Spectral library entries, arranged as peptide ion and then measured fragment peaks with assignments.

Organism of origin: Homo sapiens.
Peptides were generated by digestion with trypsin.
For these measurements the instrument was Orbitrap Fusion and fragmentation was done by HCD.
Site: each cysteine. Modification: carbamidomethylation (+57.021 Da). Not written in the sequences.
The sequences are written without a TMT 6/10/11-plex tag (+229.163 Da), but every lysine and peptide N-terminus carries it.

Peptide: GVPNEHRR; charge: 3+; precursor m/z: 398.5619
102.055  7 (imm. E)
110.071  23 (imm. H)
112.087  12 (imm. R-NH3)
113.071  3
115.087  3
116.071  3
140.082  2
157.108  3 (y1-H2O)
158.092  5 (y1-NH3)
173.460  5
175.119  52 (y1)
179.636  5
188.159  2
204.627  4
212.103  8 (internal PN)
217.616  2
226.130  11 (y3-NH3^2)
230.170  9 (tag ion)
234.643  35 (y3^2)
242.161  2
249.098  2
252.145  2
271.188  3
277.141  6
281.646  3
287.191  29 (b1)
290.159  2 (y4-H2O^2)
294.167  5 (internal HR)
297.167  2
311.194  2
312.177  6
314.193  10 (y2-NH3)
331.220  4 (y2)
338.964  3
341.146  3 (internal PNE)
347.672  3 (y5-NH3^2)
358.265  42 (a2)
372.876  2
373.209  3
374.696  3
378.552  2
378.882  2
382.956  7
385.257  4
386.260  100 (b2)
386.882  2
387.210  3
387.545  4
387.686  3
392.558  3 (precursor-H2O^3)
392.886  14 (precursor-NH3^3)
396.199  15 (y6-NH3^2)
400.966  2
404.712  22 (y6^2)
408.247  4
409.722  3
426.257  2
432.234  2 (b6^2)
451.252  17 (y3-NH3)
461.237  2
468.278  9 (y3)
472.252  2
478.206  2 (internal PNEH)
482.757  5
489.272  3
495.231  2
500.340  5
509.761  4
510.278  3 (b7^2)
510.779  5
518.275  13
518.773  20
519.283  24
527.331  2
533.277  2
537.291  2
562.284  4
569.361  5 (a4)
580.296  10 (y4-NH3)
590.279  2
592.283  2
597.357  21 (b4)
617.282  2
634.305  6 (internal PNEHR)
651.332  5
652.318  8
677.315  4
694.339  12 (y5-NH3)
698.404  12 (a5)
705.306  7
726.399  17 (b5)
731.358  2
748.385  4
766.399  3
774.366  3
791.391  20 (y6-NH3)
808.417  8 (y6)
862.427  2
879.447  3
880.444  4
Estimated confidence: 99%